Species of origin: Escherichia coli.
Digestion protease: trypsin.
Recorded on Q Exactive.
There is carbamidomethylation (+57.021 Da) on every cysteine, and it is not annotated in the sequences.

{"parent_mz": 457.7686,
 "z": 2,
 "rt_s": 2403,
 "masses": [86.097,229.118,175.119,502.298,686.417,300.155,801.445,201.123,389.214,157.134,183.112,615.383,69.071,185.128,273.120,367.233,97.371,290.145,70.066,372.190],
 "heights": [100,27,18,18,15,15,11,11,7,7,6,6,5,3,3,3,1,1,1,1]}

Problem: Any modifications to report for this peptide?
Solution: No, none to report.

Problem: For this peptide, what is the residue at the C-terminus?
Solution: R, arginine.

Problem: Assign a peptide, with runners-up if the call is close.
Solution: IDAILVDR (very high)

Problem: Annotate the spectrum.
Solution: 175.119: y1, 290.145: y2, 389.214: y3, 502.298: y4, 615.383: y5, 686.417: y6, 801.445: y7, 229.118: b2, 300.155: b3, 273.120: y2-NH3, 372.190: y3-NH3, 201.123: a2, 157.134: internal AI-CO, 185.128: internal AI, 86.097: L/I immonium

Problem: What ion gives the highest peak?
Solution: m/z 86.097 represents L/I immonium, namely the immonium ion of leucine or isoleucine.